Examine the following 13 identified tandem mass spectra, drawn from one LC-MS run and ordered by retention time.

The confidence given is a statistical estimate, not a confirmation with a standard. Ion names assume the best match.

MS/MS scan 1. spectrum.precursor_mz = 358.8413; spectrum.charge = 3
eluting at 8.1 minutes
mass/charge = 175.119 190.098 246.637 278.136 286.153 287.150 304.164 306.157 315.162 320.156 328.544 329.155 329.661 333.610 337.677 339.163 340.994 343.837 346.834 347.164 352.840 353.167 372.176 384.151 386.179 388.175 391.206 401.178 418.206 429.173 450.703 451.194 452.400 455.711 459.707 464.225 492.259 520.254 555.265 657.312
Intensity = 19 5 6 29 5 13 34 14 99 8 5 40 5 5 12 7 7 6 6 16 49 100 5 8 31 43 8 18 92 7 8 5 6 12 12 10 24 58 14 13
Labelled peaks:
175.119  y1+
278.136  y4++
286.153  y2-H2O+
287.150  b2-NH3+
304.164  y2+
320.156  b5-H2O++
329.155  b5++
352.840  precursor-H2O+++
353.167  precursor-NH3+++
386.179  b6++
391.206  b3+
401.178  y3-NH3+
418.206  y3+
450.703  b7++
455.711  y7-NH3++
464.225  y7++
492.259  a4+
520.254  b4+
555.265  y4+
657.312  b5+
ID: FRSEHNER (confidence 0.99)
Chemical formula: C44H67N17O15; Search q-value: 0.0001

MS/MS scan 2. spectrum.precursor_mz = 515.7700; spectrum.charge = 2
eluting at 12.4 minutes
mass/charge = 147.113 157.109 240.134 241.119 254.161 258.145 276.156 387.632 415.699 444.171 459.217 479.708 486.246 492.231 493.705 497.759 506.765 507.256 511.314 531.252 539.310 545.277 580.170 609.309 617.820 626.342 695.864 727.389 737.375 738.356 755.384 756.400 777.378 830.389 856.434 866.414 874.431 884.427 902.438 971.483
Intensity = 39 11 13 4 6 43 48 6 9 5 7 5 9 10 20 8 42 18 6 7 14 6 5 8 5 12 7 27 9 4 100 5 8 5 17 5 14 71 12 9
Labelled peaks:
147.113  y1+
254.161  b2+
258.145  y2-H2O+
276.156  y2+
492.231  y4+
506.765  precursor-H2O++
507.256  precursor-NH3++
511.314  a4+
539.310  b4+
609.309  b5-NH3+
626.342  b5+
727.389  a6+
737.375  b6-H2O+
738.356  b6-NH3+
755.384  b6+
777.378  y6+
856.434  a7+
866.414  b7-H2O+
874.431  y7+
884.427  b7+
ID: RPWVSEEK (confidence 0.99)
Chemical formula: C46H71N13O14; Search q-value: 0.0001

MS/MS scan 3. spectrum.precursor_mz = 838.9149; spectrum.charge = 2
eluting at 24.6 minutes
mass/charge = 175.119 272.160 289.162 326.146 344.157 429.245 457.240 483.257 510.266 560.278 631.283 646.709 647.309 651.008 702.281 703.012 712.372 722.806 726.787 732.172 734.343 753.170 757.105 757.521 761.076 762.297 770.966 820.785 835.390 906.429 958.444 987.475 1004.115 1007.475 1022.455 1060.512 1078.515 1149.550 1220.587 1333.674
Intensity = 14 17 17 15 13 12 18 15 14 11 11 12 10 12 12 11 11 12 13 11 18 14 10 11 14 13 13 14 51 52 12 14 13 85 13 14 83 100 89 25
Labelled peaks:
175.119  y1+
272.160  int(SAL)
326.146  b4-H2O+
344.157  b4+
429.245  a5+
457.240  b5+
510.266  b6-H2O+
560.278  y5+
647.309  y6+
734.343  y7+
835.390  y8+
906.429  y9+
1007.475  y10+
1060.512  y11-H2O+
1078.515  y11+
1149.550  y12+
1220.587  y13+
1333.674  y14+
ID: GQSALAAATATSSGEQAR (confidence 0.99)
Chemical formula: C66H113N23O28; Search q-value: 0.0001

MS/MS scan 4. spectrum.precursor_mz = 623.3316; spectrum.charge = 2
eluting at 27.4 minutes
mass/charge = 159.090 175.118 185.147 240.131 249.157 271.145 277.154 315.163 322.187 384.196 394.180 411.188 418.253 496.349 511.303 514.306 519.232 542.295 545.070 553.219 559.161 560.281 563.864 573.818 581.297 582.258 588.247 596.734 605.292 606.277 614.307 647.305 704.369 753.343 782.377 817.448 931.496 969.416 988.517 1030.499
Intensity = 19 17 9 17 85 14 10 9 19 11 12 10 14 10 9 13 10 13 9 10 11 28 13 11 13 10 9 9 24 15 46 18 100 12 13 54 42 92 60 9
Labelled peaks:
175.118  y1+
240.131  b3-H2O+
315.163  b4+
542.295  b6+
581.297  b7-H2O+
704.369  y8+
817.448  y9+
931.496  y10+
988.517  y11+
ID: ASVGNLGSAASGVR (confidence 0.90)
Chemical formula: C50H88N18O19; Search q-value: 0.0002

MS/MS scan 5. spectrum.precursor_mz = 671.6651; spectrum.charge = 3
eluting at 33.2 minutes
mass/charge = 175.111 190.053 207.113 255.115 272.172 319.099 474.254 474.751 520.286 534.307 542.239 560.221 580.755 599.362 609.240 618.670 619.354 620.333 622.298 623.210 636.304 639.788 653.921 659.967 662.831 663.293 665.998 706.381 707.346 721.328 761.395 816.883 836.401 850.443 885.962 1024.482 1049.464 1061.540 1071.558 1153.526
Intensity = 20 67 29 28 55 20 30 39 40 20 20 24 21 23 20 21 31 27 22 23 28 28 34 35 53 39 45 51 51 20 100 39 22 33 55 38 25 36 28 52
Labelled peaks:
272.172  y2+
474.254  y9++
520.286  y4+
619.354  y5+
665.998  precursor-NH3+++
706.381  y6+
850.443  y8+
1049.464  b11-NH3+
1061.540  y11+
ID: QDTAVNHSVGGPGSSVFTPR (confidence 0.90)
Chemical formula: C85H133N27O30; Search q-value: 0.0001

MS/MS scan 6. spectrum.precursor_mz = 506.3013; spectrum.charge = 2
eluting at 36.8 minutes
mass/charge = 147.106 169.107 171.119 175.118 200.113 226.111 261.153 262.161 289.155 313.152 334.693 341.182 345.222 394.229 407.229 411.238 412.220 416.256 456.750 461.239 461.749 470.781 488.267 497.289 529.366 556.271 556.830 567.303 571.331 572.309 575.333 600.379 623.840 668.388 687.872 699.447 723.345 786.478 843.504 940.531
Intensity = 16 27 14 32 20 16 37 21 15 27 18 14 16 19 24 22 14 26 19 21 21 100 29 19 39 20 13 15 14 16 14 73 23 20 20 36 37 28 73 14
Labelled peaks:
175.118  y1+
313.152  b4+
341.182  int(PGSV)
345.222  y3+
412.220  b5+
416.256  y4+
470.781  y10++
497.289  precursor-H2O++
600.379  y6+
699.447  y7+
786.478  y8+
843.504  y9+
ID: APGSVALALGR (confidence 0.99)
Chemical formula: C44H78N14O13; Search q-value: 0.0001

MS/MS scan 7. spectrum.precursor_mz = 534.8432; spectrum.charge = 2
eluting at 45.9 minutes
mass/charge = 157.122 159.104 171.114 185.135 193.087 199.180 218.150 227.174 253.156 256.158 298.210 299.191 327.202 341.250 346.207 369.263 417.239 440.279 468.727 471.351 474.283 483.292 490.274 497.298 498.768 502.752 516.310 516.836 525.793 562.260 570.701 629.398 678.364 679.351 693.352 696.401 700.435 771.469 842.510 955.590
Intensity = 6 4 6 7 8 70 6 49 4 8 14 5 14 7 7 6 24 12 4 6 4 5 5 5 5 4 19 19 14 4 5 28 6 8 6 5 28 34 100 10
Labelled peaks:
171.114  int(VA)
199.180  a2+
218.150  y2+
227.174  b2+
298.210  b3+
327.202  int(LAAA)
346.207  y3+
417.239  y4+
440.279  b5+
516.310  y5+
629.398  y6+
700.435  y7+
771.469  y8+
842.510  y9+
955.590  y10+
ID: LLAAALVAQAK (confidence 0.99)
Chemical formula: C49H89N13O13; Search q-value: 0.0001

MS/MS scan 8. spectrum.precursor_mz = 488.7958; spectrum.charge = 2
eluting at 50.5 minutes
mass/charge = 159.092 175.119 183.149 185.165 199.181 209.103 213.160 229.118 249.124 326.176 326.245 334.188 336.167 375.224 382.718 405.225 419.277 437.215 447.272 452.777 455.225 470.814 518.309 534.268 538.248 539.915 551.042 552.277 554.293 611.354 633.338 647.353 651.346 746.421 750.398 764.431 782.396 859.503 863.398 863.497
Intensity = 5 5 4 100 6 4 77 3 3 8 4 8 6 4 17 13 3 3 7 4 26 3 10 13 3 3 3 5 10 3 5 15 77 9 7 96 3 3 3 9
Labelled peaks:
185.165  a2+
209.103  int(HA)
213.160  b2+
229.118  y2-H2O+
326.176  y6++
326.245  b3+
334.188  int(PVH)
382.718  y7++
405.225  int(PVHA)
437.215  y4-H2O+
447.272  int(LPVH)
455.225  y4+
534.268  int(PVHAE)
554.293  y5+
633.338  y6-H2O+
651.346  y6+
746.421  y7-H2O+
764.431  y7+
859.503  b8+
863.497  y8+
ID: LVLPVHAEV (confidence 0.99)
Chemical formula: C46H77N11O12; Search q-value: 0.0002

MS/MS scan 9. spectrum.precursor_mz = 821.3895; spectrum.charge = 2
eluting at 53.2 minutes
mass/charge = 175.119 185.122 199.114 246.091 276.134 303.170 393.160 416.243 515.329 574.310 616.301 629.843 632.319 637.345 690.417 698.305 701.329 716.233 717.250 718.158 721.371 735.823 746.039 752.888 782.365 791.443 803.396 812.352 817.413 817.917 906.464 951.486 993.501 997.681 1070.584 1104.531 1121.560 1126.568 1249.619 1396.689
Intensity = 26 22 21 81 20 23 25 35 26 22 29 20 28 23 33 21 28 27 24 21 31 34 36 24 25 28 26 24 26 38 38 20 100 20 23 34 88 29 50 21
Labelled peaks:
175.119  y1+
246.091  b2+
276.134  int(FQ)
393.160  b3+
515.329  y4+
791.443  y6+
906.464  y7+
993.501  y8+
1104.531  y9-NH3+
1121.560  y9+
1249.619  y10+
1396.689  y11+
ID: MNFQQSDEFVLQR (confidence 0.99)
Chemical formula: C71H108N20O23S; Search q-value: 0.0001

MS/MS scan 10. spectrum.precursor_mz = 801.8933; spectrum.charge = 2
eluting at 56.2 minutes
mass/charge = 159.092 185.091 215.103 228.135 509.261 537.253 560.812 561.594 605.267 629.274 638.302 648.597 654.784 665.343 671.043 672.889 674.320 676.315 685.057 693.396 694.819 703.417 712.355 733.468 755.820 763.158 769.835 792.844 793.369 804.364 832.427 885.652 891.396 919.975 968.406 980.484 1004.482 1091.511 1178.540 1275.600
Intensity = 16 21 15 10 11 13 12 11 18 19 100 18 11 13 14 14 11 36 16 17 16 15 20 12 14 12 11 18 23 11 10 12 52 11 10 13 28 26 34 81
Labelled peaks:
159.092  imm(W)
185.091  int(PS)
215.103  b2+
537.253  y9-H2O++
605.267  y4+
638.302  y11++
804.364  y6+
891.396  y7+
1004.482  y8+
1091.511  y9+
1178.540  y10+
1275.600  y11+
ID: VDLPSSISQADWER (confidence 0.99)
Chemical formula: C69H107N19O25; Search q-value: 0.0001

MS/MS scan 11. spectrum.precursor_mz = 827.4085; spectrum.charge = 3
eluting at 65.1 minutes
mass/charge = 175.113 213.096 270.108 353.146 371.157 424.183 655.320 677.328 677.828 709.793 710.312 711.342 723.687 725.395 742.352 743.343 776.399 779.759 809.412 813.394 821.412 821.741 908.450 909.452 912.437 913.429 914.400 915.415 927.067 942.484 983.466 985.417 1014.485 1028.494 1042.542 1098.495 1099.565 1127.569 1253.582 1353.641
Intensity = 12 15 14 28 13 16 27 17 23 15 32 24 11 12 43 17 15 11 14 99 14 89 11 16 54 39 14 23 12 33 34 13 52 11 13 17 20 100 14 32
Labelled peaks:
270.108  int(PDG)
371.157  int(PDGT)
655.320  y5+
677.328  y13++
677.828  y13++ isotope
742.352  y6+
813.394  y7+
915.415  b8+
1014.485  b9+
1127.569  b10+
1353.641  y13+
ID: VSQDDRDVVLPDGTAVASGFEFR (confidence 0.90)
Chemical formula: C107H166N30O38; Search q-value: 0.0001

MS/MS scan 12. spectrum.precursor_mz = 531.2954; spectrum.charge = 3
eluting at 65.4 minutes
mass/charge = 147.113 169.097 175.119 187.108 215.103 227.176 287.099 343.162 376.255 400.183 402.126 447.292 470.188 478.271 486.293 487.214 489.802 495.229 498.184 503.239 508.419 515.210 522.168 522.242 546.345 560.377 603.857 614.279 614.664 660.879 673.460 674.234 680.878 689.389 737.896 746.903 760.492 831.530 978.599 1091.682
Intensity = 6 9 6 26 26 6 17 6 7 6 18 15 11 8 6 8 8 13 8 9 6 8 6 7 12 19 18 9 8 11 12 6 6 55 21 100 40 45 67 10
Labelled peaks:
147.113  y1+
187.108  a2+
215.103  b2+
227.176  int(LL)
287.099  int(DGN)
343.162  int(NDL)
376.255  y3+
400.183  int(GNDL)
402.126  int(DGND)
447.292  y4+
489.802  y9++
546.345  y10++
560.377  y5+
603.857  y11++
614.279  b6+
660.879  y12++
673.460  y6+
680.878  y13-NH3++
689.389  y13++
737.896  y14-H2O++
746.903  y14++
760.492  y7+
831.530  y8+
978.599  y9+
1091.682  y10+
ID: VDGNDLFASLLATKK (confidence 0.99)
Chemical formula: C71H118N18O23; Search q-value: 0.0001

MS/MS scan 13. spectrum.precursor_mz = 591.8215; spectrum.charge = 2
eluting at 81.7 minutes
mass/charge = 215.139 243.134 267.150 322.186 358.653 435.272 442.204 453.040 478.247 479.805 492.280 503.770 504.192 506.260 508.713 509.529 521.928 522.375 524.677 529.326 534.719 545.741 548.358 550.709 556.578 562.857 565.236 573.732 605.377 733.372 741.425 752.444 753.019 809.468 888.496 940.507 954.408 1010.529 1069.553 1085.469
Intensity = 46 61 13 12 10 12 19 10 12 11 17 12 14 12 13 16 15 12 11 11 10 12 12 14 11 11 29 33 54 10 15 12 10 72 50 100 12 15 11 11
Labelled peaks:
215.139  a2+
243.134  b2+
322.186  y2+
435.272  y3+
548.358  y4+
605.377  y5+
752.444  y6+
809.468  y7+
940.507  y8+
1069.553  y9+
ID: LEMGFGLLFR (confidence 0.99)
Chemical formula: C56H87N13O13S; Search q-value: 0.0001

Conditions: Taxon: Toxoplasma gondii ME49. Recorded for this sample: extract: streptavidin enrichment of biotinylated proteins, in-gel tryptic digest. Proteolytic enzyme: trypsin.